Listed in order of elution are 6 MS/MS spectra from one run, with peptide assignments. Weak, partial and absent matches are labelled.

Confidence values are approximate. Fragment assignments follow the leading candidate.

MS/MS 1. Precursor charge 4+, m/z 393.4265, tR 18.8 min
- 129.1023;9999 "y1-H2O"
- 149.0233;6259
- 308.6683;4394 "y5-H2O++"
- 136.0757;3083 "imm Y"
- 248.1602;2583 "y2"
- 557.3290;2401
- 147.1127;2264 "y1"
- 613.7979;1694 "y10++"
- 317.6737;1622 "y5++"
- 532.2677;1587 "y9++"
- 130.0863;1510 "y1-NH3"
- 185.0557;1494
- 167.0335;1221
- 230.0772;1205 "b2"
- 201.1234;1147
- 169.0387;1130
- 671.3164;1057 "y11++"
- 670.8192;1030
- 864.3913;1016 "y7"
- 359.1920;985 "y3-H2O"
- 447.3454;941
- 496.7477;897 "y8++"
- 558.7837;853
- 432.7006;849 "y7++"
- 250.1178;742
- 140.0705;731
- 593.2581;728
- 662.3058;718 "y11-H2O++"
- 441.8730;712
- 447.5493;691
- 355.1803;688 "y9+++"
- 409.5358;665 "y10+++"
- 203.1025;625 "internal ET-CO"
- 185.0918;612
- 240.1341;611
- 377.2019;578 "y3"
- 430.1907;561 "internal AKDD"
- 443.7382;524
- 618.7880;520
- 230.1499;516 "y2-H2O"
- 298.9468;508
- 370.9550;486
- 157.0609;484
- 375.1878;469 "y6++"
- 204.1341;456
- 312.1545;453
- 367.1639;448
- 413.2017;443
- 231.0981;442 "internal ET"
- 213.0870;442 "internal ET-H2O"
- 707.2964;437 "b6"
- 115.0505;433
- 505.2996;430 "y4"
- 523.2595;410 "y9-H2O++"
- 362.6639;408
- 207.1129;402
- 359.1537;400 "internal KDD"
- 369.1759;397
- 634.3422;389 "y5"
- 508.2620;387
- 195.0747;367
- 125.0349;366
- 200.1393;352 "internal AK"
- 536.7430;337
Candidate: DNN[+0.9840]YAKDDEKETK 85%; DN[+0.9840]NYAKDDEKETK 10%
These differ only in where the modification sits.
Mods: deamidation on N3
Calculated monoisotopic mass: 1569.6795 Da
Error: -1.6 ppm
Observed mass: 1569.677 Da

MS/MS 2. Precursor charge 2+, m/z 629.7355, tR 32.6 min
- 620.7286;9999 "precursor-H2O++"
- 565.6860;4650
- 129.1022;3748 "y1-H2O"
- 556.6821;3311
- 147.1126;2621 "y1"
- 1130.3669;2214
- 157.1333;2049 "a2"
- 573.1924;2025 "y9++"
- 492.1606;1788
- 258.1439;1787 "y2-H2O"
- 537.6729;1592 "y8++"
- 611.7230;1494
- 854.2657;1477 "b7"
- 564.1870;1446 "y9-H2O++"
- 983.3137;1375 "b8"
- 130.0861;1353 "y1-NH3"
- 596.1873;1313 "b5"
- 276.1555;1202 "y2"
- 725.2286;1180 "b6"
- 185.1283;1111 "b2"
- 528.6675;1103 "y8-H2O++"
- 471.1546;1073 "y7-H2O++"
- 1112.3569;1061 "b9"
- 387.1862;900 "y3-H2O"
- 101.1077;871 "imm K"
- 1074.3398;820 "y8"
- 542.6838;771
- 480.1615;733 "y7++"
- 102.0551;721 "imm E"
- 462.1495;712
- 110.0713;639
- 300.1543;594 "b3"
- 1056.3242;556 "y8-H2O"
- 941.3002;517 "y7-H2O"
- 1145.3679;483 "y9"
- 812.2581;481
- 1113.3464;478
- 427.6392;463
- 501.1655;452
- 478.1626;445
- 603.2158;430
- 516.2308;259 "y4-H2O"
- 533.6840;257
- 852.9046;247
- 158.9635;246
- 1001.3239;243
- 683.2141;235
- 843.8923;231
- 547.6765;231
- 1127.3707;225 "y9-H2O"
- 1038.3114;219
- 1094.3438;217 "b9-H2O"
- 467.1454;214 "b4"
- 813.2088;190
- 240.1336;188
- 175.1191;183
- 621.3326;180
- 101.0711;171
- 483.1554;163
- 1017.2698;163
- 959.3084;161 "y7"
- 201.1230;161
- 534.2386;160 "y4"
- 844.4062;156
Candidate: LADEEEEEEK and a calcium ion in place of two protons (+37.947 Da), position not fixed by the fragments 90%
Observed mass: 1257.456 Da

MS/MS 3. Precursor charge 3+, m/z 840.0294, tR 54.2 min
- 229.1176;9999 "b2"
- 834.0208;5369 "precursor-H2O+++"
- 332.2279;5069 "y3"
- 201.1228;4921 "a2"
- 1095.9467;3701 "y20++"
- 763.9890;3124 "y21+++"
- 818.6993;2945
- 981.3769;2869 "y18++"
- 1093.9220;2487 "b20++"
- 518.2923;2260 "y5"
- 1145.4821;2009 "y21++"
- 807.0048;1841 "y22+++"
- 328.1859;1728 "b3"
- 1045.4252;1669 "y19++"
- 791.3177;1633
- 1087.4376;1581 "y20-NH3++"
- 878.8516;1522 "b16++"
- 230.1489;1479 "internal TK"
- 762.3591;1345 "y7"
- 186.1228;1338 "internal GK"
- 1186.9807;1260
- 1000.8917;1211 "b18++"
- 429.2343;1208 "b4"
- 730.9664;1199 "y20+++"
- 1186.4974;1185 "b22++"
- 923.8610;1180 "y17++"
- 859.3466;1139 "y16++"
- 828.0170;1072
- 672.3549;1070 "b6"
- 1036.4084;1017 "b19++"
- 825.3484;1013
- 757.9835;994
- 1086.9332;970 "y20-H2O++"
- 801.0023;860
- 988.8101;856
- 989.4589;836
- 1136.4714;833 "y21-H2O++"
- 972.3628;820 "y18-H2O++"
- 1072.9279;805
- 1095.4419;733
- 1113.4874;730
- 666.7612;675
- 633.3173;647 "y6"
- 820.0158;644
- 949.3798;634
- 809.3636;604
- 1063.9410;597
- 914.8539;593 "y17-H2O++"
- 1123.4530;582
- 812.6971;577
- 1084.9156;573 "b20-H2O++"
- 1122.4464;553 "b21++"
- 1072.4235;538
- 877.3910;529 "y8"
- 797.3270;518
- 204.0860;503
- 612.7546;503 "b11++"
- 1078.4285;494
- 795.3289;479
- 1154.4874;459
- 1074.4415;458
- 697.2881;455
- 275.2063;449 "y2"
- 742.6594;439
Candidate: VEVTKDEGQAEATNMDEDADGKK, carrying a potassium ion in place of a proton (+37.956 Da) at an undetermined site 90%
Observed mass: 2517.066 Da

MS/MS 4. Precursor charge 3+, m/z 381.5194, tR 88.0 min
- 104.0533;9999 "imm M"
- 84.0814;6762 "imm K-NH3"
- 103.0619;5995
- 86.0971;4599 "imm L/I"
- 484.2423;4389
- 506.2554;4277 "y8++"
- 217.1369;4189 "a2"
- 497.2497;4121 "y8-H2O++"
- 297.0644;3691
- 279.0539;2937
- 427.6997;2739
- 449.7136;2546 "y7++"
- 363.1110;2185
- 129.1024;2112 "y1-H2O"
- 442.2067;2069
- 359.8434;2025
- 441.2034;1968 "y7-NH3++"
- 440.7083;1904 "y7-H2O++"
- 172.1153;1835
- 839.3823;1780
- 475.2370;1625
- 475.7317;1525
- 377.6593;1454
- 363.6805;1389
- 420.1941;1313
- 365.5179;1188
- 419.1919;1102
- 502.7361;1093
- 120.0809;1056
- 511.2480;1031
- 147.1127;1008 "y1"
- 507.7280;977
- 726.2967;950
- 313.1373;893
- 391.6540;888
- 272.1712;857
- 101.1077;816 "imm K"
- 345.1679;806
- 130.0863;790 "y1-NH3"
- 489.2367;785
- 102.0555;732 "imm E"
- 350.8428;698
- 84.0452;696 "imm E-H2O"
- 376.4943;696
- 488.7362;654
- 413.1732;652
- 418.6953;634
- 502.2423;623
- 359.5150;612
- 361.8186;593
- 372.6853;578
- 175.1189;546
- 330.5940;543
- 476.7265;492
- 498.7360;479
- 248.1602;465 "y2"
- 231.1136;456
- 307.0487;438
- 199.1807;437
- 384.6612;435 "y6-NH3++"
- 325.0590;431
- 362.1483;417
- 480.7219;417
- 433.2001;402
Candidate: MIIQEELTK and a calcium ion in place of two protons (+37.947 Da), position not fixed by the fragments 90%
Observed mass: 1141.536 Da

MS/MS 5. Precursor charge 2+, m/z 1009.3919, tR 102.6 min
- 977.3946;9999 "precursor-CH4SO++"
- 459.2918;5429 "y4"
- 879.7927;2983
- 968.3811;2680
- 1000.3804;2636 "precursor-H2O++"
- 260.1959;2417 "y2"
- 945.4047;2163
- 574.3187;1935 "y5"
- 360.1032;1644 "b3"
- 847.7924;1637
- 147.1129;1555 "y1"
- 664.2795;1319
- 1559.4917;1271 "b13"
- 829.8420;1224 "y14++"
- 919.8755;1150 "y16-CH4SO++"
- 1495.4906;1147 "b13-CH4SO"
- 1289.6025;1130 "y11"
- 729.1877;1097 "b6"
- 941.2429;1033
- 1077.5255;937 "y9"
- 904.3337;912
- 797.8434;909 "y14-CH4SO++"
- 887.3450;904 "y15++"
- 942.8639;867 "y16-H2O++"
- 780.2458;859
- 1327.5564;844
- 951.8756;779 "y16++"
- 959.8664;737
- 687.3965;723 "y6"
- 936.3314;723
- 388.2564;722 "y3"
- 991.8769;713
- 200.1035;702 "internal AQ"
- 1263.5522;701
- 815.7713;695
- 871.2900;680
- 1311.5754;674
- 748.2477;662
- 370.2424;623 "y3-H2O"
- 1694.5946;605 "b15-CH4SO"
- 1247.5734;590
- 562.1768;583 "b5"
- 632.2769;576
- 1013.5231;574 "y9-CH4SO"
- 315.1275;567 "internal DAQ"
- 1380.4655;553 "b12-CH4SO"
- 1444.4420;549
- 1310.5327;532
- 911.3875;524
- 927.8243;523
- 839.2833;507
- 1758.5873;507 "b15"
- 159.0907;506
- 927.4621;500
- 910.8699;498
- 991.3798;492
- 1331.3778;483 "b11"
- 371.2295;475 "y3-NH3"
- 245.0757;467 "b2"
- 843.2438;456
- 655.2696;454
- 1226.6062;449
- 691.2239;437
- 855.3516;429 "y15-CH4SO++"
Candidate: DEDMAEPDNM[+15.9949]EIDAQIK with a potassium ion in place of a proton (+37.956 Da); the site is not settled 90%
Observed mass: 2016.769 Da

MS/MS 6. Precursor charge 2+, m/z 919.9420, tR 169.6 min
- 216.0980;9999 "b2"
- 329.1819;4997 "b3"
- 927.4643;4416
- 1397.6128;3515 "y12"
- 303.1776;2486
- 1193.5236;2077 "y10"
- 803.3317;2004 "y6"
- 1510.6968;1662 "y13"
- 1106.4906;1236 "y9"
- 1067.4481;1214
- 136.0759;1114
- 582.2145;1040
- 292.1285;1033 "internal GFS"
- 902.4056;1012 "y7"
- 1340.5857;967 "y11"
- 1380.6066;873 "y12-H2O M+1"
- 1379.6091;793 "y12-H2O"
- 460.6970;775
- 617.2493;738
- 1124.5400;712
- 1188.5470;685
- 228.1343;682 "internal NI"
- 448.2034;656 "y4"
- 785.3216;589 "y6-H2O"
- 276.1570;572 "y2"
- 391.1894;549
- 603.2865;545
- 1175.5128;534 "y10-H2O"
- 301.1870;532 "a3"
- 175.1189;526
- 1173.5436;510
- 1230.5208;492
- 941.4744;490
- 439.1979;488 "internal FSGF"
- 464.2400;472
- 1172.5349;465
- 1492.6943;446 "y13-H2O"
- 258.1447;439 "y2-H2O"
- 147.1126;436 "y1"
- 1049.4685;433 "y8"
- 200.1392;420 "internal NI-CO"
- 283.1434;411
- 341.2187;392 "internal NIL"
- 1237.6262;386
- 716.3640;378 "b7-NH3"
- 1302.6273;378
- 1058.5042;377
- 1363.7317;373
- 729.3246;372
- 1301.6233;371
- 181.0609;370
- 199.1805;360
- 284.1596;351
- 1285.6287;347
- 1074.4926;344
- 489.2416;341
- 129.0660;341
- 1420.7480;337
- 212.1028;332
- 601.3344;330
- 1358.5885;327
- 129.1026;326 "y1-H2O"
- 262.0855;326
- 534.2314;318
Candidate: TNILGFSGFVW[+31.9898]HGDEK 50%
Observed mass: 1837.869 Da

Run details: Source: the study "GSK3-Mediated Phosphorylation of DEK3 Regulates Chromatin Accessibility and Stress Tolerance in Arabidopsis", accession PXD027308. Sample from Arabidopsis thaliana. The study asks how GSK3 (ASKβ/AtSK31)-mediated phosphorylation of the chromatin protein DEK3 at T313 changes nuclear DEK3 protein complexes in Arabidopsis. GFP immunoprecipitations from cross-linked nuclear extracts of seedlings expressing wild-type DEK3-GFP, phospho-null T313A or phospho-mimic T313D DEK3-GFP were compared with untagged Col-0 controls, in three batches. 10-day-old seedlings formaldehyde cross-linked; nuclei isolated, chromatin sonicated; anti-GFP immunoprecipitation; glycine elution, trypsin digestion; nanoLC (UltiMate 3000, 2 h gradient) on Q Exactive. Recorded for this sample: material: seedling nuclei; time: 10 days old; genotype: DEK3 T313A-GFP (phospho-null); treatment: GFP immunoprecipitation; extract: anti-GFP pull-down of cross-linked nuclear extract. Proteins were cut into peptides with trypsin. Peptides were fragmented with HCD and the spectra were recorded on Q Exactive.